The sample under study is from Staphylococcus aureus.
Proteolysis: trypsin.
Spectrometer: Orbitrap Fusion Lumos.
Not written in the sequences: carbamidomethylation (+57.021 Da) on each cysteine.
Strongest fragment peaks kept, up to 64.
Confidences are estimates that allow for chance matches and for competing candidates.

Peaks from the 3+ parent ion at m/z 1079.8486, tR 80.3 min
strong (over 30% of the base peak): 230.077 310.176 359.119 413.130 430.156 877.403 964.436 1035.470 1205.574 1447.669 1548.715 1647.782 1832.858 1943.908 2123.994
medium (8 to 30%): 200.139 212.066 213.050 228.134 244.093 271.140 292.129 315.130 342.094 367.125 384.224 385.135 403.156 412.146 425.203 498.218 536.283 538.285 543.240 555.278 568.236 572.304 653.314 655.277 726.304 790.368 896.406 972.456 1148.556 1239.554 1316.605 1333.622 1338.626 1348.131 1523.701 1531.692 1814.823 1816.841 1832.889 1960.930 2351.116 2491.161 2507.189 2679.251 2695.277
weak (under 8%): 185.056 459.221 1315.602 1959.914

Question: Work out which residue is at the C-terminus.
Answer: Lysine (K).

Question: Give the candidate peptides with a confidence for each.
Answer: DNEALSTGVNIYQGQVTNQGLASSHDLDYK
How sure: high, 99%

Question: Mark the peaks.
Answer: 200.14 int NI-CO, 212.07 b2-H2O, 213.05 b2-NH3, 228.13 int NI, 230.08 b2, 244.09 int NE, 271.14 int GVN, 292.13 int YQ, 310.18 y2, 315.13 int NEA, 342.09 b3-NH3, 359.12 b3, 384.22 int GVNI, 412.15 b4-H2O, 413.13 b4-NH3, 425.20 y3, 430.16 b4, 538.29 y4, 543.24 b5, 653.31 y5, 790.37 y6, 877.40 y7, 964.44 y8, 972.46 y18-NH3++, 1035.47 y9, 1148.56 y10, 1205.57 y11, 1316.61 y12-NH3, 1333.62 y12, 1348.13 y25++, 1447.67 y13, 1531.69 y14-NH3, 1548.72 y14, 1647.78 y15, 1832.89 y17, 1943.91 y18-NH3, 1960.93 y18, 2123.99 y19, 2351.12 y21, 2507.19 y23, 2695.28 y25

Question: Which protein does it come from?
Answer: Alanine dehydrogenase 1 (ald1, P63478), residues 336 to 365.

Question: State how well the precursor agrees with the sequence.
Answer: Since the calculated m/z is 1079.8480, the error works out to +0.6 ppm.

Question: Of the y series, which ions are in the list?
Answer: y2, y3, y4, y5, y6, y7, y8, y9, y10, y11, y12, y13, y14, y15, y17, y18, y19, y21, y23 and y25.

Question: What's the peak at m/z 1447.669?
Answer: m/z 1447.669 is assigned as y13, that is, the last 13 residues (NQGLASSHDLDYK), charge 1+.